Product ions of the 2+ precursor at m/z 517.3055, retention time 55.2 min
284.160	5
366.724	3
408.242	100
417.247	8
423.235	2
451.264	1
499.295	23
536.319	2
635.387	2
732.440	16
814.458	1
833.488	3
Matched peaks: [(423.235, "y3"), (536.319, "y4"), (635.387, "y5"), (732.440, "y6"), (366.724, "y6^2+"), (833.488, "y7"), (417.247, "y7^2+"), (408.242, "y7-H2O^2+"), (284.160, "b3-H2O")]
Candidate: ISTPVIRTF
Probability: 99%
PTMs: none
Calculated monoisotopic mass: 1032.5968 Da
Error: -0.3 ppm
Explained intensity: 85%
From protein: Constitutive coactivator of PPAR-gamma-like protein 1 (FAM120A, Q9NZB2)
Species: Homo sapiens
Neutral mass: 1032.596 Da
Residues the ladder does not order: I1-S2, R7-F9

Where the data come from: The origin of the sample is Homo sapiens. Sample details: material: brain tumor tissue; clinical group: medulloblastoma; extract: HLA class I immunoprecipitation (W6/32). Proteolytic digestion was not part of the sample preparation. Instrument and fragmentation method: Orbitrap Fusion Lumos, CID.